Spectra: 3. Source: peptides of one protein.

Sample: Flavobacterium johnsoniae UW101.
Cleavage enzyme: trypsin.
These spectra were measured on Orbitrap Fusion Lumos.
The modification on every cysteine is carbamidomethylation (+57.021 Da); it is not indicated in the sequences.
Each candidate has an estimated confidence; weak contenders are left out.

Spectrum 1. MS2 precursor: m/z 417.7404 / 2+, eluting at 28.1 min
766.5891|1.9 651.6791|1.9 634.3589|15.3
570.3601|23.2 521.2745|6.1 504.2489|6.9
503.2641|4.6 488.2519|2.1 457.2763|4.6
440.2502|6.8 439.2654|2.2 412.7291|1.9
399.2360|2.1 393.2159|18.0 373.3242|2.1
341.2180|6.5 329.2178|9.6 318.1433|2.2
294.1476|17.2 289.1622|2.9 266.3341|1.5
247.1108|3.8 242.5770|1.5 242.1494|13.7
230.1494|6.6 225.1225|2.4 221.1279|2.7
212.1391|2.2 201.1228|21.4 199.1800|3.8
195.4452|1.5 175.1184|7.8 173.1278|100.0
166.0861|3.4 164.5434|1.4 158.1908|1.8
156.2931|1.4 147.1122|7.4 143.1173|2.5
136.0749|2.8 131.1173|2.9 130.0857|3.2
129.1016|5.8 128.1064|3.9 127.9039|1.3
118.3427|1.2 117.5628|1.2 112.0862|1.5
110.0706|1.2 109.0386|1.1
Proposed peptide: SLLQVM(ox)K [99%]
Identified fragments:
- 147.1122: y1 +K
- 294.1476: y2 +M(ox)
- 393.2159: y3 +V
- 521.2745: y4 +Q
- 634.3589: y5 +L
- 201.1228: b2 +SL
- 129.1016: y1-H2O
- 130.0857: y1-NH3
- 230.1494: y2-CH4SO
- 329.2178: y3-CH4SO
- 457.2763: y4-CH4SO
- 503.2641: y4-H2O
- 504.2489: y4-NH3
- 570.3601: y5-CH4SO
- 173.1278: a2
- 242.1494: int LQ
- 247.1108: int VM(ox)
- 341.2180: int LQV
- 488.2519: int LQVM(ox)

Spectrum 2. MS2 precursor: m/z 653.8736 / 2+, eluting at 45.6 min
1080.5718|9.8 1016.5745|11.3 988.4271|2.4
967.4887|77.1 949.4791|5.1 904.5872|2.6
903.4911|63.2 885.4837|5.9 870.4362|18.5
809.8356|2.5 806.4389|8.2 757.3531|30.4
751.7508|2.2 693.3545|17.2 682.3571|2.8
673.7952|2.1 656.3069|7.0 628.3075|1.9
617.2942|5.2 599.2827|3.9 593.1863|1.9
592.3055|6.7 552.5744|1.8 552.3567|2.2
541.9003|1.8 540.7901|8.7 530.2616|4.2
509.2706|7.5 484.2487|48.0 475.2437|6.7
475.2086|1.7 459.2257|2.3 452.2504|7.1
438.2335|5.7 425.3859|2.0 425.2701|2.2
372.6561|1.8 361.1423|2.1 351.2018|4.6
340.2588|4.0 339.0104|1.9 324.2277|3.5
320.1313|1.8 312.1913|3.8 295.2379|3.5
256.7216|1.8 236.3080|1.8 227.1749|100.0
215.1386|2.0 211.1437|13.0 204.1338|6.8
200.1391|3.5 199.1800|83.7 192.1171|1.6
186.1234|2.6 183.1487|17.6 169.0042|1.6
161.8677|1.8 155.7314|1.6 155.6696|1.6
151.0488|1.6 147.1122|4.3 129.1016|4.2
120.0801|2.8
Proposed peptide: LLLPLTM(ox)ASFGK [99%]
Identified fragments:
- 147.1122: y1 +K
- 204.1338: y2 +G
- 351.2018: y3 +F
- 438.2335: y4 +S
- 509.2706: y5 +A
- 656.3069: y6 +M(ox)
- 757.3531: y7 +T
- 870.4362: y8 +L
- 967.4887: y9 +P
- 484.2487: y9(2+)
- 1080.5718: y10 +L
- 540.7901: y10(2+)
- 227.1749: b2 +LL
- 340.2588: b3 +L
- 129.1016: y1-H2O
- 186.1234: y2-H2O
- 592.3055: y6-CH4SO
- 693.3545: y7-CH4SO
- 806.4389: y8-CH4SO
- 903.4911: y9-CH4SO
- 949.4791: y9-H2O
- 452.2504: y9-CH4SO(2+)
- 475.2437: y9-H2O(2+)
- 1016.5745: y10-CH4SO
- 199.1800: a2
- 183.1487: int LP-CO
- 211.1437: int LP
- 215.1386: int LT
- 312.1913: int PLT
- 324.2277: int LLP
- 459.2257: int PLTM(ox)
- 530.2616: int PLTM(ox)A
- 617.2942: int PLTM(ox)AS
- 120.0801: F immonium

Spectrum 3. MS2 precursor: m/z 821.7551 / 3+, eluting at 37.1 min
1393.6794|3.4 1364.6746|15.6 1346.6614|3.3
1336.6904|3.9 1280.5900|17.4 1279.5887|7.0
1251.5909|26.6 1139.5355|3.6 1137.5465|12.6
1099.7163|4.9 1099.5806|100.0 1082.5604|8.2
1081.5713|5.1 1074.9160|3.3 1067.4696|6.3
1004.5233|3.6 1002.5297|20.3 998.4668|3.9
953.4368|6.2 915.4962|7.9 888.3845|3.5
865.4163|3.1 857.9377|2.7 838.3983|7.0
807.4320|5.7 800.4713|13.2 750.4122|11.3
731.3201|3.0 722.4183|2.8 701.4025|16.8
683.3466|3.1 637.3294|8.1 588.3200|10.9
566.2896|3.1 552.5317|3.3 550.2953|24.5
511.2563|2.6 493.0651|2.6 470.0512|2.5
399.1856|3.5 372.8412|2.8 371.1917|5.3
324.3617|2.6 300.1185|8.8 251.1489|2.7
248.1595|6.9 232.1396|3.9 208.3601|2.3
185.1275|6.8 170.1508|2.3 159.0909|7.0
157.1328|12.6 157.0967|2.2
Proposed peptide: ALDSLHLGSQDNLPSDVLNNKGR [99%]
Identified fragments:
- 232.1396: y2 +GR
- 588.3200: y5 +NNK
- 701.4025: y6 +L
- 800.4713: y7 +V
- 915.4962: y8 +D
- 1002.5297: y9 +S
- 1099.5806: y10 +P
- 550.2953: y10(2+)
- 1082.5604: y20(2+)
- 185.1275: b2 +AL
- 637.3294: b6
- 750.4122: b7 +L
- 807.4320: b8 +G
- 1137.5465: b11 +SQD
- 1251.5909: b12 +N
- 1364.6746: b13 +L
- 1081.5713: y10-H2O
- 1346.6614: b13-H2O
- 157.1328: a2
- 722.4183: a7
- 251.1489: int LH
- 300.1185: int PSD
- 399.1856: int PSDV

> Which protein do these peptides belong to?
DUF2723 domain-containing protein (Fjoh_1626, A5FJG8).

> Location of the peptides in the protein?
LLLPLTMASFGK (236-247), ALDSLHLGSQDNLPSDVLNNKGR (549-571), SLLQVMK (1057-1063).

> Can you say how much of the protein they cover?
The covered part amounts to 42 of 1093 residues (4%).